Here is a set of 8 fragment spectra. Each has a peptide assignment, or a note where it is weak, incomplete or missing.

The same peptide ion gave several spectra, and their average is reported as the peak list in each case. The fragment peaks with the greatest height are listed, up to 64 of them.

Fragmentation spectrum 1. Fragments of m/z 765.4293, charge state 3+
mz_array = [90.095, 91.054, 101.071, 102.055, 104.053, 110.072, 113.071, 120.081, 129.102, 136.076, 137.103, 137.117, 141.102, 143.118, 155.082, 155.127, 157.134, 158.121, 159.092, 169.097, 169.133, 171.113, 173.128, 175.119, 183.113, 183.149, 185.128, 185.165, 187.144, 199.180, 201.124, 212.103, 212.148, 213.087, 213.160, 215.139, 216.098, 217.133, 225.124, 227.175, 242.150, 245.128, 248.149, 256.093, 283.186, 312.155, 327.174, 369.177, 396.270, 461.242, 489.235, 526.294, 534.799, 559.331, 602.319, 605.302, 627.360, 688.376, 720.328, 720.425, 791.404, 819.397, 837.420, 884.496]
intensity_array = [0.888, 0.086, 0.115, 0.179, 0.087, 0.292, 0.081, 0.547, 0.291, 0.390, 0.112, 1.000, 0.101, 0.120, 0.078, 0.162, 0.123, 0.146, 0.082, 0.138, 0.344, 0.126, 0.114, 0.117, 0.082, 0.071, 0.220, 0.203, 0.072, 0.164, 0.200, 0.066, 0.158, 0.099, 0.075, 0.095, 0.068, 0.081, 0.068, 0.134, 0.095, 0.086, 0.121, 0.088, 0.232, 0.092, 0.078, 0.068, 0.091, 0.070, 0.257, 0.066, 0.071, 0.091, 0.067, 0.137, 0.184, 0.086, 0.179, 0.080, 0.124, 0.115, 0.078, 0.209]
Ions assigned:
101.071 → a1
102.055 → imm. E
136.076 → imm. Y
137.117 → y1-H2O
155.127 → y1
212.148 → y2
225.124 → b2-NH3
242.150 → b2
283.186 → y3
396.270 → y4
526.294 → b9-H2O^2
559.331 → y5
688.376 → y6
884.496 → y8
Peptide call: QLEKDDVKLIEVPVEYIAGK(+8)
Posterior probability: 90%
Alternatives: none found
Explained intensity: 28% | Bonds covered: 8 of 19 | Organism: Escherichia coli | Order not fixed by the main ion series: Q1-L2, E3-V12, P13-V14

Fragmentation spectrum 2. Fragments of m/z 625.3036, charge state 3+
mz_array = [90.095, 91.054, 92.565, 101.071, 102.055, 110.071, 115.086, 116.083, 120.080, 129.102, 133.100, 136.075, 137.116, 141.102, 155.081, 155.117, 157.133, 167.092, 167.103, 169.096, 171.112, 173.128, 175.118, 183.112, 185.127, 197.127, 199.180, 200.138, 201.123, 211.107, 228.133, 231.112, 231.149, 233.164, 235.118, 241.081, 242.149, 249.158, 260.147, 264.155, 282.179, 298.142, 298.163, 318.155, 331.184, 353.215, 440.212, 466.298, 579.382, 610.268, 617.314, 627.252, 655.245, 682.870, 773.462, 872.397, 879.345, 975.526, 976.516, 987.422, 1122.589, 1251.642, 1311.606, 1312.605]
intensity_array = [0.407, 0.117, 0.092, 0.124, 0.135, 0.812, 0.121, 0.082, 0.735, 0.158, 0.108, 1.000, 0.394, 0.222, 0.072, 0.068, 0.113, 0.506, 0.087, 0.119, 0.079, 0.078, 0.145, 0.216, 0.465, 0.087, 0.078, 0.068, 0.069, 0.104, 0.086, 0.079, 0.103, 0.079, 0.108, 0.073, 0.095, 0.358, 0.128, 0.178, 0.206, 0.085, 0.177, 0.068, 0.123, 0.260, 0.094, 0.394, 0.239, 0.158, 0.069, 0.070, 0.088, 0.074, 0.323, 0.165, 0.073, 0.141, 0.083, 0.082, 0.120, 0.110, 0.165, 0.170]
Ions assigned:
110.071 → imm. H
136.075 → imm. Y
185.127 → y1
200.138 → a2
211.107 → b2-NH3
228.133 → b2
440.212 → internal-PNID
610.268 → y4
872.397 → y6
987.422 → y7
1311.606 → y10
1312.605 → y10 13C
Peptide call: LNPTHPNIDYVMYMR(+10)
Posterior probability: 90%
Alternatives: none found
Explained intensity: 29% | Bonds covered: 6 of 14 | Organism: Escherichia coli | Order not fixed by the main ion series: L1-N2, P3-H5, P6-I8, Y10-V11, M12-M14

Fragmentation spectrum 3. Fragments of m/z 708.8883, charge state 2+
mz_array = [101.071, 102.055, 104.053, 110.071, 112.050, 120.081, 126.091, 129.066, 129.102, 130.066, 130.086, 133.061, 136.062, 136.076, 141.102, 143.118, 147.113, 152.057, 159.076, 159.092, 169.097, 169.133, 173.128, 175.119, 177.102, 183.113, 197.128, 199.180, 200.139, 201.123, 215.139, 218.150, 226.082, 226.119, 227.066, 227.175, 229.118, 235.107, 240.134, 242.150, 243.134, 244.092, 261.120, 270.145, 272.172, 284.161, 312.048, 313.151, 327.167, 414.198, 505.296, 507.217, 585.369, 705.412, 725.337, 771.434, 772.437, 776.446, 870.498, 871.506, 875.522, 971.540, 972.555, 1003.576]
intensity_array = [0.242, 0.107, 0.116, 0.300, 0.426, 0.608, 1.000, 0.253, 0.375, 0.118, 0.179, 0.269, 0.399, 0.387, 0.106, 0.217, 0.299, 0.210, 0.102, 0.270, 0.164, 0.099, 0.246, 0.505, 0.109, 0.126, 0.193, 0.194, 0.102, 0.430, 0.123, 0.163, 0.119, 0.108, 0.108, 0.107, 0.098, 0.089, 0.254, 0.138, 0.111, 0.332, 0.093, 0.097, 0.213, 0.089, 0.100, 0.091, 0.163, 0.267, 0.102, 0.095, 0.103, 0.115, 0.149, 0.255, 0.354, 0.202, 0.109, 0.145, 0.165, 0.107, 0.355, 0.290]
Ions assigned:
101.071 → imm. Q
126.091 → imm. K(ac)-NH3
129.102 → y1-H2O
130.086 → y1-NH3
143.118 → imm. K(ac)
147.113 → y1
200.139 → y2-H2O
201.123 → y2-NH3
218.150 → y2
226.082 → b2-H2O
227.066 → b2-NH3
242.150 → internal-AVA
244.092 → b2
414.198 → b3
505.296 → y5
705.412 → y7
776.446 → y8
875.522 → y9
1003.576 → y11
Peptide call: DQK(ac)GAVASLTSVAK
Posterior probability: 98%
Alternatives: none found
Explained intensity: 36% | Bonds covered: 8 of 13 | Organism: Escherichia coli | Order not fixed by the main ion series: D1-Q2, G4-A5, S8-L9, T10-V12

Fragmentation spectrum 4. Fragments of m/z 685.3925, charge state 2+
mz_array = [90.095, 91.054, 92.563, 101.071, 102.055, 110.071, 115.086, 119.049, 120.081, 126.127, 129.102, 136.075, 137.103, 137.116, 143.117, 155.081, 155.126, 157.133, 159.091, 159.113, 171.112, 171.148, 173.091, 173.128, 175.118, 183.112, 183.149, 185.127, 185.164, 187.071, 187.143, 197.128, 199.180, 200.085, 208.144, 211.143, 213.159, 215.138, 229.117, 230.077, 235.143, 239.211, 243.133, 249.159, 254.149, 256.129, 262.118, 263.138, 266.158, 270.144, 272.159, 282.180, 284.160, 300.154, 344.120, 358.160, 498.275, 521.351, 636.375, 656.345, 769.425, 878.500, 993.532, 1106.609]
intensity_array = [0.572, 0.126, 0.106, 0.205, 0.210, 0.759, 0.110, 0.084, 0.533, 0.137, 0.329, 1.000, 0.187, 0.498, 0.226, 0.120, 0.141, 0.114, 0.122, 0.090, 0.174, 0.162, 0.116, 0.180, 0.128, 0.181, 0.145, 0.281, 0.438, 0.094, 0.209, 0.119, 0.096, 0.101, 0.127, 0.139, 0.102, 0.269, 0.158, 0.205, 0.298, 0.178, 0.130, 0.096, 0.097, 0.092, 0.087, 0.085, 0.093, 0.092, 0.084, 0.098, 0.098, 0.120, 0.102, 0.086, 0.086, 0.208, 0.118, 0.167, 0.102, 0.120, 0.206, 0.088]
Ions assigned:
101.071 → imm. Q
137.116 → y1-H2O
155.126 → y1
173.128 → a2
183.112 → b2-H2O
282.180 → b3-H2O
498.275 → y5
656.345 → y7
769.425 → y8
Peptide call: ISVTSLISASAQGK(+8)
Posterior probability: 90%
Alternatives: none found
Explained intensity: 14% | Bonds covered: 4 of 13 | Organism: Escherichia coli | Order not fixed by the main ion series: I1-L6, S8-A9, S10-G13

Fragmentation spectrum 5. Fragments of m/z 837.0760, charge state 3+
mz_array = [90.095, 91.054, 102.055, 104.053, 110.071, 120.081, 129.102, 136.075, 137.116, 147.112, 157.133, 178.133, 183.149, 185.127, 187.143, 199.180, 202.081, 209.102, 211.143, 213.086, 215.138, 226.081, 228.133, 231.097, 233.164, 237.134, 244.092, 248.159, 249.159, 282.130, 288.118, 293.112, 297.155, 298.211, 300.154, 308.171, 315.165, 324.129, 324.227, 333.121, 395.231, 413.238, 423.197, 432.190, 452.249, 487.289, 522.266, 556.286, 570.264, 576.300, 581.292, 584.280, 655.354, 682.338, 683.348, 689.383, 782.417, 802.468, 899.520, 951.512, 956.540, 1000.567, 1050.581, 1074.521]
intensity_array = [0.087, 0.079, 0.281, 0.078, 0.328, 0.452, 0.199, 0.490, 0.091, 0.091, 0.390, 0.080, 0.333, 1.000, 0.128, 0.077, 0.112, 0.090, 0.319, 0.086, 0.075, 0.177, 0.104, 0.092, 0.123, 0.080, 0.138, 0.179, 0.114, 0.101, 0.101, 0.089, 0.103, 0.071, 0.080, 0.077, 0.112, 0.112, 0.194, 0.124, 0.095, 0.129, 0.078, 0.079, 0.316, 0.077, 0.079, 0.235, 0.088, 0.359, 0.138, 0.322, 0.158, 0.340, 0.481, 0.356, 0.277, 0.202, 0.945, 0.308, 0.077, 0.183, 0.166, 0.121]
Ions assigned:
102.055 → imm. E
110.071 → imm. H
120.081 → imm. F
136.075 → imm. Y
233.164 → a2
308.171 → internal-AHV
324.129 → internal-DAH
324.227 → internal-PLL
423.197 → internal-DAHV
487.289 → y8-H2O^2
556.286 → a5
584.280 → b5
655.354 → a6
683.348 → b6
782.417 → b7
1074.521 → b9
Peptide call: LFDAHVVYEAEN(deam)ETPLLYIDR(cit)
Posterior probability: 60%
Alternatives: none found

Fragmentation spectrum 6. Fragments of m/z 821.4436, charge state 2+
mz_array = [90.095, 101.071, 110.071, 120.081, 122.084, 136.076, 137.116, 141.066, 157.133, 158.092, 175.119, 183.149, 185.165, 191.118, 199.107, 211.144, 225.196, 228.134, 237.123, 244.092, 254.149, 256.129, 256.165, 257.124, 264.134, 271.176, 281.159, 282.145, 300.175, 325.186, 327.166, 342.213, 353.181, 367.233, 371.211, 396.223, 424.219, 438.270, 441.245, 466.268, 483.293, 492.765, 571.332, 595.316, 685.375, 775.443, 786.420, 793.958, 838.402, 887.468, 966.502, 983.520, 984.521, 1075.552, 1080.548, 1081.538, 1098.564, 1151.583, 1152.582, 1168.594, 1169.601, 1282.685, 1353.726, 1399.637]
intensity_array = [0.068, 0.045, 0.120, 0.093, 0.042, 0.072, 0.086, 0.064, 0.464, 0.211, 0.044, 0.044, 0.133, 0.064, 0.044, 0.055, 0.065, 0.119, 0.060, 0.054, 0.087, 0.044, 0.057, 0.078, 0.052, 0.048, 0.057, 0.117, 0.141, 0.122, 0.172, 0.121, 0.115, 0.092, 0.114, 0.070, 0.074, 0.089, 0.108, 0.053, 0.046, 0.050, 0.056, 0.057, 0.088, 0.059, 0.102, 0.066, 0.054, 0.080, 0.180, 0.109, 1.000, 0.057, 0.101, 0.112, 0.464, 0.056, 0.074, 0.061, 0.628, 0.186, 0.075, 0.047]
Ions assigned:
136.076 → imm. Y
157.133 → a2
158.092 → y1-NH3
175.119 → y1
271.176 → a3
281.159 → b3-H2O
282.145 → b3-NH3
353.181 → b4-NH3
466.268 → b5-NH3
483.293 → b5
1081.538 → b11
1151.583 → b12-NH3
1152.582 → b12-NH3 13C
1168.594 → b12
Peptide call: AINALANPTTNSYK(+8)R
Posterior probability: 85%
Alternatives: none found
Explained intensity: 20% | Bonds covered: 4 of 14 | Organism: Escherichia coli | Order not fixed by the main ion series: A1-L5, A6-N11, Y13-K14

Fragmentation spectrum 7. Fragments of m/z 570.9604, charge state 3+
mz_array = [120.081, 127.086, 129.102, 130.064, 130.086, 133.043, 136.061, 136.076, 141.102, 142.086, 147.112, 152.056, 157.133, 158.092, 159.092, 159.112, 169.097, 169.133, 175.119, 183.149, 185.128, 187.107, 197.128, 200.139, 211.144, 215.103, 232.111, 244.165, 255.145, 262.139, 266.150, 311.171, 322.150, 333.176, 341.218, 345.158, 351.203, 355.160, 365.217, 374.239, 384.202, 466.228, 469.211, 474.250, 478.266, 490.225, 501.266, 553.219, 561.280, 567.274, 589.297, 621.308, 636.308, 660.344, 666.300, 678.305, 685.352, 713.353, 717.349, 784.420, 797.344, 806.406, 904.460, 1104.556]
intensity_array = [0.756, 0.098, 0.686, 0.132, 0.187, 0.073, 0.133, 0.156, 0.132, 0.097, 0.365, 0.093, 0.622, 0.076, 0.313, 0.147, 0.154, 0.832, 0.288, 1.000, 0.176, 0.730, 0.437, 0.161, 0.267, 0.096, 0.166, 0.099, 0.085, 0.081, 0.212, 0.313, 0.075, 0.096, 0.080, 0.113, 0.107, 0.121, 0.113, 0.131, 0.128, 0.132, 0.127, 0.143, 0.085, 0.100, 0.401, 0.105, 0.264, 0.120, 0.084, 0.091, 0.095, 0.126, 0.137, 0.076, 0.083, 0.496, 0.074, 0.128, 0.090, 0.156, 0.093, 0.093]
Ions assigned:
129.102 → y1-H2O
130.086 → y1-NH3
133.043 → imm. C(cam)
147.112 → y1
159.112 → a2
169.097 → b2-H2O
187.107 → b2
262.139 → y2
322.150 → internal-PSH
333.176 → y3
345.158 → internal-C(cam)AL
355.160 → internal-PAAD
365.217 → b4-H2O
501.266 → y5
553.219 → internal-PSHC(cam)A
621.308 → y11^2
666.300 → internal-PSHC(cam)AL
713.353 → y13^2
806.406 → y15^2
1104.556 → y10
Peptide call: VSVPSHC(cam)ALMKPAADK
Posterior probability: 99%
Alternatives: none found
Explained intensity: 33% | Bonds covered: 9 of 15 | Organism: Escherichia coli | Order not fixed by the main ion series: P4-S5, C7-K11, P12-A13

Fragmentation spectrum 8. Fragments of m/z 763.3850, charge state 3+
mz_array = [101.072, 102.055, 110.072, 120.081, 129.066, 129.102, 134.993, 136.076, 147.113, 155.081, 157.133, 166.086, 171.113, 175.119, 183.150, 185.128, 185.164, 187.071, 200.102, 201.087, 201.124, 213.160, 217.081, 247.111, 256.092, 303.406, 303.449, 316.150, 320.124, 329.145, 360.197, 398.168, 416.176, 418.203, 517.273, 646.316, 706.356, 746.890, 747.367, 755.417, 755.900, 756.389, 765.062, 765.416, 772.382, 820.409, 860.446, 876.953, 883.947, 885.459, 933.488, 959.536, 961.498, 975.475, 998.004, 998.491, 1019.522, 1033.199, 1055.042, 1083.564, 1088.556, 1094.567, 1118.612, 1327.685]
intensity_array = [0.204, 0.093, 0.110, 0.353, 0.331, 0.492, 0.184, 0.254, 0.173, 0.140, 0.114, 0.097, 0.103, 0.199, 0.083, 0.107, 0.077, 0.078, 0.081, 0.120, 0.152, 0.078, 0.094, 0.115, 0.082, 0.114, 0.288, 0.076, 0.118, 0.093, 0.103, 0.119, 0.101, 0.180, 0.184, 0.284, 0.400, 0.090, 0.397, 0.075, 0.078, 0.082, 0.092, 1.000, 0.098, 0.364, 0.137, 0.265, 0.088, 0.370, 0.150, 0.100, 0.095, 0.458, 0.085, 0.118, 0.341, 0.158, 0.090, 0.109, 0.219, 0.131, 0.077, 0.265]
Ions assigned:
101.072 → imm. Q
102.055 → imm. E
175.119 → y1
201.087 → b2
329.145 → b3
398.168 → b4-H2O
416.176 → b4
418.203 → y4
517.273 → y5
646.316 → y6
747.367 → y7
772.382 → b8
860.446 → y8
885.459 → b9
975.475 → y9
1088.556 → y10
Peptide call: AEQSASVVLWEIDLTEVGGER
Posterior probability: 99%
Alternatives: none found
Explained intensity: 28% | Bonds covered: 13 of 20 | Order not fixed by the main ion series: A1-E2, A5-V8, W10-E11, G18-E20

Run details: The sample was obtained from Escherichia coli. Fragment ions were generated by HCD.